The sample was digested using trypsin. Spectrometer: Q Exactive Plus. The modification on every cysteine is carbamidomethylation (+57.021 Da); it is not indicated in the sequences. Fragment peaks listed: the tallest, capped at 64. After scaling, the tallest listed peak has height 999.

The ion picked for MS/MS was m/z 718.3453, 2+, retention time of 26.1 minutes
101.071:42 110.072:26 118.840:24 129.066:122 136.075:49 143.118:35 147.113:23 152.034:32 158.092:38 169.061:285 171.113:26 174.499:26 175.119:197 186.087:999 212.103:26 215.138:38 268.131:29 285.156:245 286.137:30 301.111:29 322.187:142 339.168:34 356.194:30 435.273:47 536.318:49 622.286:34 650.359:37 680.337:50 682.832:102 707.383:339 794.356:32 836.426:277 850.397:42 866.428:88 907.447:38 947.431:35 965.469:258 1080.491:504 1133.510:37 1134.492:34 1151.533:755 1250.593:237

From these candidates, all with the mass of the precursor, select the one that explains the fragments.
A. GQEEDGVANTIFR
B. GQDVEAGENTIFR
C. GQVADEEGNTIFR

Choice C, GQVADEEGNTIFR. Matched b and y ions by option: 7 for A, 10 for B and 14 for C.

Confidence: confident, 99%
Ions assigned:
101.071: imm. Q
143.118: int VA-CO
158.092: a2
169.061: b2-NH3
171.113: int VA
175.119: y1
186.087: b2
215.138: int TI
268.131: b3-NH3
285.156: b3
301.111: int EGN
322.187: y2
339.168: b4-NH3
356.194: b4
435.273: y3
536.318: y4
650.359: y5
707.383: y6
836.426: y7
965.469: y8
1080.491: y9
1151.533: y10
1250.593: y11